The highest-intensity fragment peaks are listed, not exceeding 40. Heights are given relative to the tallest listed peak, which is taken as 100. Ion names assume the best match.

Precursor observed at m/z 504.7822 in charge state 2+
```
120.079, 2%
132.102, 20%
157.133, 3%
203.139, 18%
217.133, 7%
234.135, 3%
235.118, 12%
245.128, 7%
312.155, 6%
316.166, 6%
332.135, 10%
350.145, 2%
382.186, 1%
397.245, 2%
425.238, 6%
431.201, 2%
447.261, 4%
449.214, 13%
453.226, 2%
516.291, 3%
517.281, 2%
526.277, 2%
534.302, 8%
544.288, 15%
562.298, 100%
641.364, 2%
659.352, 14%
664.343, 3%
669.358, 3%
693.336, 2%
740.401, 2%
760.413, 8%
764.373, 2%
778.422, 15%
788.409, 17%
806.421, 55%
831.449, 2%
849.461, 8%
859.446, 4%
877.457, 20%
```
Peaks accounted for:
132.102,y1 +L
203.139,y2 +A
447.261,y4 +PF
235.118,b2 +HP
350.145,b3 +D
449.214,b4 +V
562.298,b5 +L
659.352,b6 +P
806.421,b7 +F
877.457,b8 +A
332.135,b3-H2O
431.201,b4-H2O
544.288,b5-H2O
788.409,b7-H2O
859.446,b8-H2O
534.302,a5
778.422,a7
849.461,a8
217.133,internal PF-CO
245.128,internal PF
312.155,internal PDV
316.166,internal PFA
425.238,internal PDVL
669.358,internal PDVLPF
120.079,F immonium
Rank 1: HPDVLPFAL (0.99)
Modified residues: none; Calculated mass: 1007.5440 Da; Bonds covered: 7 of 8; Source protein: Midasin (MDN1, Q9NU22); Position in protein: 105-113; Protein's organism: Homo sapiens; Order taken from the database: H1-P2

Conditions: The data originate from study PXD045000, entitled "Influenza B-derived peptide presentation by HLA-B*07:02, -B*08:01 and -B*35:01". Sample from Homo sapiens. Experimental condition: strain: C1R.B*35:01; material: B-lymphoblastoid cells; genotype: transfected with HLA-B*35:01; treatment: uninfected; extract: HLA class I peptides immunopurified with W6/32 antibody; fraction: pool 9. The analysis was done without digesting the sample with a protease. MS instrument: Q Exactive.